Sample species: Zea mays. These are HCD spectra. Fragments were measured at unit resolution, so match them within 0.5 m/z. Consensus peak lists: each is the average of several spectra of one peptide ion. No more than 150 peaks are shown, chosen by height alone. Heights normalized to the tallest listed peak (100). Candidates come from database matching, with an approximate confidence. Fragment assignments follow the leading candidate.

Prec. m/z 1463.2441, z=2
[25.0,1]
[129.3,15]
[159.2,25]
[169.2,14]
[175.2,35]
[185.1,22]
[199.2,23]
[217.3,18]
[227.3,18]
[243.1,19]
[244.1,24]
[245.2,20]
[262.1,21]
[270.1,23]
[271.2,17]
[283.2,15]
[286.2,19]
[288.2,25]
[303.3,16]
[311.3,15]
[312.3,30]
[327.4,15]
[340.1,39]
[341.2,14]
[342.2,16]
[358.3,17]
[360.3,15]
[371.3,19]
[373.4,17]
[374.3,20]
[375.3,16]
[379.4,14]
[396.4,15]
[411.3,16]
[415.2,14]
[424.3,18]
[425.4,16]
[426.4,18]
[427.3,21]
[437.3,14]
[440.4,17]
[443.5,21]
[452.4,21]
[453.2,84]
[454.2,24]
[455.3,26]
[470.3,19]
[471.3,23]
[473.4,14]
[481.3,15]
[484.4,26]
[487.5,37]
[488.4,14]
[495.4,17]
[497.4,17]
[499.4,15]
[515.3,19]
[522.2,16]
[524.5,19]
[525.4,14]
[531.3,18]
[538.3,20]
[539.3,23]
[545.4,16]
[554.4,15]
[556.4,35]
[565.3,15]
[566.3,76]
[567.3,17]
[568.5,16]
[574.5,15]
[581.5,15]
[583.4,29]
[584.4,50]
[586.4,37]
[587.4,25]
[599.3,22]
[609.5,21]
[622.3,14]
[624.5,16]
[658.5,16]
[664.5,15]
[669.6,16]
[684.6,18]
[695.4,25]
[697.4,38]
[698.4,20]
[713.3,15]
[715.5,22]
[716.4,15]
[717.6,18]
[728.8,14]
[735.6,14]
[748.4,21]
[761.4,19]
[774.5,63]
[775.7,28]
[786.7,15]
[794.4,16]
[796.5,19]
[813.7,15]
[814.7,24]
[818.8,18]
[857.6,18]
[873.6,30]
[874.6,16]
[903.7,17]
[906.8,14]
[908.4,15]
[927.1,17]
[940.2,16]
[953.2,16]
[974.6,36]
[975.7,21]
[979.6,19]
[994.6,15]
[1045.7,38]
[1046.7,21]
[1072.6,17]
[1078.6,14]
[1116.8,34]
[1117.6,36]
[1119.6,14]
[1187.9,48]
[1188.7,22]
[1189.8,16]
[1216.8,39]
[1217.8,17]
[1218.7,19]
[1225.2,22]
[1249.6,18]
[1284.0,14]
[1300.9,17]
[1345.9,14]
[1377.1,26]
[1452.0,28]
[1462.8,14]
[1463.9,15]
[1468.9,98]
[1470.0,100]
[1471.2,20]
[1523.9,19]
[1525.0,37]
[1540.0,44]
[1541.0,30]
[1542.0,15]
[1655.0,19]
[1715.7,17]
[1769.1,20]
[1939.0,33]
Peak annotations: 159.2 = a2, 169.2 = b2-18, 175.2 = y1, 244.1 = b3, 283.2 = b4-18, 286.2 = y2-17, 303.3 = y2, 340.1 = b5-18, 358.3 = b5, 374.3 = y3, 453.2 = b6-18, 454.2 = b6-18 13C, 470.3 = y4-17, 471.3 = b6, 487.5 = y4, 488.4 = y4 13C, 556.4 = a7, 566.3 = b7-18, 567.3 = b7-18 13C, 584.4 = b7, 586.4 = y5, 697.4 = b8-18, 698.4 = b8-18 13C, 715.5 = b8, 717.6 = y6, 774.5 = y7, 775.7 = y7 13C, 796.5 = b9-18, 873.6 = y8, 874.6 = y8 13C, 974.6 = y9, 975.7 = y9 13C, 1045.7 = y10, 1046.7 = y10 13C, 1116.8 = y11, 1187.9 = y12, 1188.7 = y12 13C, 1300.9 = y13, 1468.9 = y15, 1470.0 = y15 13C, 1540.0 = y16, 1541.0 = y16 13C, 1655.0 = y17
Peptide matches: {"EGGGGLIMVGDGIN(+0.98)DAPALAAATVGMVLAQR": 0.99}
Modifications: deamidation on N14
Calculated monoisotopic mass: 2924.4736 Da
Matched intensity: 42%
Bond coverage: 21 of 30
Stretches of unproven order: E1-G3, V9-N14, P17-A18